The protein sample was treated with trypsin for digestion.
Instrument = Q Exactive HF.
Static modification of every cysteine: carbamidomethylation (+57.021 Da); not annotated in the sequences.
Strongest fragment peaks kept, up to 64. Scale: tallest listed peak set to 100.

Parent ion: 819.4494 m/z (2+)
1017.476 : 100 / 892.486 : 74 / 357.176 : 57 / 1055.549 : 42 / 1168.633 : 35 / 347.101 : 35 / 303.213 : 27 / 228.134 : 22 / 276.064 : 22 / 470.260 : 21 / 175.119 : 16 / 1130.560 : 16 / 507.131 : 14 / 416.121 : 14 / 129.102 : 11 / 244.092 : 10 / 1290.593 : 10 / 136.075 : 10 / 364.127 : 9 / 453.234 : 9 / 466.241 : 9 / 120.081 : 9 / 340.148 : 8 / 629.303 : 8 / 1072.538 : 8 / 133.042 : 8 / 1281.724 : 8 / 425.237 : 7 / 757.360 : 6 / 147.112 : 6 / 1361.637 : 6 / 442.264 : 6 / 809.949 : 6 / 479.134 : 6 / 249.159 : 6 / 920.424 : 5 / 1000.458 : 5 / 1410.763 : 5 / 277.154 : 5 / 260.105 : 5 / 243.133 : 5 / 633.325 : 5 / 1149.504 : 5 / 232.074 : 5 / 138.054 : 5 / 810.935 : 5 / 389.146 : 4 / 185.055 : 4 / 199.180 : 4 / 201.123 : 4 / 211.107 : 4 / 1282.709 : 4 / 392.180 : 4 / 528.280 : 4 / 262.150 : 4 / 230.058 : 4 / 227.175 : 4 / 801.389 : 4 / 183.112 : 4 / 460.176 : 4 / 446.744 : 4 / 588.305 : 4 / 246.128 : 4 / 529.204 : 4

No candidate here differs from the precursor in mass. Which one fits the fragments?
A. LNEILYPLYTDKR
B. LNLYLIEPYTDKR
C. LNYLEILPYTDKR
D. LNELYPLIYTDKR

A, namely LNEILYPLYTDKR. Number of matched b and y ions: 12 for A, 4 for B, 7 for C and 9 for D.

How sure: very high, 99%
Fragment matches: y1 175.119 | y2 303.213 | y7 892.486 | y7(2+) 446.744 | y8 1055.549 | y8(2+) 528.280 | y9 1168.633 | y10 1281.724 | y11 1410.763 | b2 228.134 | b3 357.176 | b4 470.260 | b2-NH3 211.107 | b3-NH3 340.148 | b4-NH3 453.234 | a4 442.264 | p-NH3(2+) 810.935 | internal IL-CO 199.180 | internal IL 227.175 | internal EI 243.133 | internal NE 244.092 | internal LY-CO 249.159 | internal LY 277.154 | immonium Y 136.075
Likely also present: CDACLPYQYGFSR (2+), giving y2 262.150 | b2 276.064 | b3 347.101 | y4 466.241 | b4 507.131 | y5 629.303 | y6 757.360 | y7 920.424 | y8 1017.476 | y9 1130.560 | y10 1290.593